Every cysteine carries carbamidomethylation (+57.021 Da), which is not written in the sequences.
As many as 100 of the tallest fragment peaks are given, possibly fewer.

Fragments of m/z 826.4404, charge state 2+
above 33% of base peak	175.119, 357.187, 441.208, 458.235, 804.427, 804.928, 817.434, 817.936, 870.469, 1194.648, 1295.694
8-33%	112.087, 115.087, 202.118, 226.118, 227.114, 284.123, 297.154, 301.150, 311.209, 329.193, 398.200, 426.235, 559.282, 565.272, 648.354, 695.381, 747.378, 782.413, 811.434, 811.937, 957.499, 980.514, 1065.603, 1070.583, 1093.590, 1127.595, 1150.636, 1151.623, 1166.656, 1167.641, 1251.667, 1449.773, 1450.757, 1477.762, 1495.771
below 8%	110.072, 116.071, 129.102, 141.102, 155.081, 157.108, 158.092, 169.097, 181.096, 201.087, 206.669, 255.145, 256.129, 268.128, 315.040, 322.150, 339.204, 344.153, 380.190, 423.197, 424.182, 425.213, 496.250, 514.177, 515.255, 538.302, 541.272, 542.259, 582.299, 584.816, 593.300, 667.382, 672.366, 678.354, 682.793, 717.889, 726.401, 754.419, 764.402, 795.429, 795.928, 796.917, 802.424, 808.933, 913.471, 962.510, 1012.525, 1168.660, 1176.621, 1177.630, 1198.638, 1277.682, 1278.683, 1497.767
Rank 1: [+42.0106]-ASRPAGLSPTLTPGER
Match confidence: 0.99
Other possibilities: none in contention
Modifications: acetylation on the N-terminus
Precursor mass error: -1.6 ppm
Backbone bonds with an ion: 11 of 15
Source protein: Transcription cofactor vestigial-like protein 4 (VGLL4, Q14135)
Protein positions: 142-157
Protein's organism: Homo sapiens
Explained peaks: y13 at 1295.694, b3 at 357.187, y1 at 175.119, y4-NH3 at 441.208, y4 at 458.235, precursor-H2O 2+ isotope at 817.936, b12 at 1194.648, precursor-H2O 2+ at 817.434, y8 at 870.469, y9 at 957.499, b15 at 1477.762, b8 at 782.413, a12 at 1166.656, int. PAG at 226.118, y5 at 559.282, y11 at 1127.595, b6-NH3 at 565.272, a3 at 329.193, int. PGE at 284.123, b11 at 1093.590, a15 at 1449.773, b7 at 695.381, int. PAGLS at 426.235, y13 2+ at 648.354, y10 at 1070.583, imm(R-NH3) at 112.087, a11 at 1065.603, b10 at 980.514, y14-NH3 2+ at 717.889, y5-NH3 at 542.259, b10-H2O at 962.510, int. PA at 169.097, int. PG at 155.081, y1-NH3 at 158.092, y1-H2O at 157.108, y6 at 672.366, b7-NH3 at 678.354, int. PA-CO at 141.102, y13-H2O isotope at 1278.683, y13-H2O at 1277.682, b6 at 582.299, y14 2+ at 726.401, a8 at 754.419, b8-H2O at 764.402, int. PAGL at 339.204, y12 at 1198.638, y3-NH3 at 344.153, int. TPG at 256.129, b2 at 201.087, b11-H2O 2+ at 538.302, y5-H2O at 541.272

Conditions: Sample species: Homo sapiens. Ion dissociation was performed by HCD.